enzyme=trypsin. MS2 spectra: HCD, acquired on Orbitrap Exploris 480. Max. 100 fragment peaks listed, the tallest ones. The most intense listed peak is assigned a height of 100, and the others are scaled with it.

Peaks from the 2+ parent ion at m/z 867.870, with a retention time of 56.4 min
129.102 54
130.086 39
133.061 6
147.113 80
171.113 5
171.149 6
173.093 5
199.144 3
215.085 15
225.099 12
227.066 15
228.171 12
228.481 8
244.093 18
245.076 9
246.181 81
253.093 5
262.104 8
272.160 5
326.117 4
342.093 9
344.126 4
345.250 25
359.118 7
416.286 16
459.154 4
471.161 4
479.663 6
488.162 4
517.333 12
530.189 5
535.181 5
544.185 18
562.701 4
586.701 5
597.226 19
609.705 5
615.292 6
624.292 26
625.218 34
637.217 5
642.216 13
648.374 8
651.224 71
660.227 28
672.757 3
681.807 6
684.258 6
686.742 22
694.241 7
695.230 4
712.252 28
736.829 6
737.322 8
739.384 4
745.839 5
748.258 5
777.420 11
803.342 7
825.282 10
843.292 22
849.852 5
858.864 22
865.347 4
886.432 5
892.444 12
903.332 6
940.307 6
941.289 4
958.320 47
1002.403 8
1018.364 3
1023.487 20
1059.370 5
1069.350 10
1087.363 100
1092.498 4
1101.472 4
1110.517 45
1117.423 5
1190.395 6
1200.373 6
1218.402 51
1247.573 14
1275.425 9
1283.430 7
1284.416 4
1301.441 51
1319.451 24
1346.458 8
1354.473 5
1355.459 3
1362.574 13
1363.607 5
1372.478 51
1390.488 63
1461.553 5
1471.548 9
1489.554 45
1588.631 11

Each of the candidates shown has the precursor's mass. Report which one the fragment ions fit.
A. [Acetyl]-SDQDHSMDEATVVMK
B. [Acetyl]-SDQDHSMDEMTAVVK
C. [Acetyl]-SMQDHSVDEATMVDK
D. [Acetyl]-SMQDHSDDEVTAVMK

The answer is B.

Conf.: 0.99
Marked peaks: 147.113 -> y_1, 246.181 -> y_2, 345.250 -> y_3, 416.286 -> y_4, 517.333 -> y_5, 648.374 -> y_6, 777.420 -> y_7, 892.444 -> y_8, 1023.487 -> y_9, 1110.517 -> y_10, 1247.573 -> y_11, 624.292 -> y_11 2+, 681.807 -> y_12 2+, 745.839 -> y_13 2+, 803.342 -> y_14 2+, 245.076 -> b_2, 488.162 -> b_4, 625.218 -> b_5, 712.252 -> b_6, 843.292 -> b_7, 958.320 -> b_8, 479.663 -> b_8 2+, 1087.363 -> b_9, 544.185 -> b_9 2+, 1218.402 -> b_10, 609.705 -> b_10 2+, 1319.451 -> b_11, 660.227 -> b_11 2+, 1390.488 -> b_12, 1489.554 -> b_13, 1588.631 -> b_14, 129.102 -> y_1-H2O, 130.086 -> y_1-NH3, 228.171 -> y_2-H2O, 1092.498 -> y_10-H2O, 615.292 -> y_11-H2O 2+, 736.829 -> y_13-H2O 2+, 737.322 -> y_13-NH3 2+, 227.066 -> b_2-H2O, 694.241 -> b_6-H2O, 695.230 -> b_6-NH3, 825.282 -> b_7-H2O, 940.307 -> b_8-H2O, 941.289 -> b_8-NH3, 1069.350 -> b_9-H2O, 535.181 -> b_9-H2O 2+, 1301.441 -> b_11-H2O, 651.224 -> b_11-H2O 2+, 1372.478 -> b_12-H2O, 686.742 -> b_12-H2O 2+, 1471.548 -> b_13-H2O, 597.226 -> a_5, 684.258 -> a_6, 1059.370 -> a_9, 1461.553 -> a_13, 858.864 -> precursor-H2O 2+, 171.113 -> int. AV, 171.149 -> int. VV-CO, 173.093 -> int. TA, 199.144 -> int. VV, 225.099 -> int. HS, 244.093 -> int. DQ, 253.093 -> int. DH, 272.160 -> int. TAV, 359.118 -> int. DQD